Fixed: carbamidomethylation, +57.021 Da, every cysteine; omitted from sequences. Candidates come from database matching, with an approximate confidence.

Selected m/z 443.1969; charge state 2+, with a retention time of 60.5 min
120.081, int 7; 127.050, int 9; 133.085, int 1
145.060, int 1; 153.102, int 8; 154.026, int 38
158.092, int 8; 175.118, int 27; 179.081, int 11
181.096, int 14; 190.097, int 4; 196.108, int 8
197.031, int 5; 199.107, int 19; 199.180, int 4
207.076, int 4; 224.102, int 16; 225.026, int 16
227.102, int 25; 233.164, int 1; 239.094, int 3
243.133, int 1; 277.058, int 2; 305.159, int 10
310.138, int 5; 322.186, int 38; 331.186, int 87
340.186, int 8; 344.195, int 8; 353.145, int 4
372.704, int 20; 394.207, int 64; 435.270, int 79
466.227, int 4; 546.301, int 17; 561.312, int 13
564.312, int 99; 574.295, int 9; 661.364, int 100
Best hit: GS(+79.97)PLEFR (prob. 50%) or GS(+79.97)PELFR (prob. 45%)
The peaks leave doubt about the order of one residue pair.
Precursor neutral mass: 884.379 Da
Fragment annotation, assuming the first: 175.118 is y1+, 322.186 is y2+, 564.312 is y4+, 661.364 is y5+, 331.186 is y5++, 225.026 is b2+, 158.092 is y1-NH3+, 305.159 is y2-NH3+, 546.301 is y4-H2O+, 127.050 is b2-H3PO4+, 224.102 is b3-H3PO4+, 466.227 is b5-H3PO4+, 197.031 is a2+, 394.207 is p-H3PO4++, 243.133 is internal LE, 340.186 is internal PLE, 120.081 is imm F

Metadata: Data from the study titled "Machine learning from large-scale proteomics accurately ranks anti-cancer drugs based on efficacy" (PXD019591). The biological source of the sample is Homo sapiens. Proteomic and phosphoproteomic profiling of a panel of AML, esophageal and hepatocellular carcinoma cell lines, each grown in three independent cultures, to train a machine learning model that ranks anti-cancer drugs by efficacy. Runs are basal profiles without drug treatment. Experimental condition: material: cancer cell line. Digested with trypsin. Mass spectrometer: Q Exactive Plus.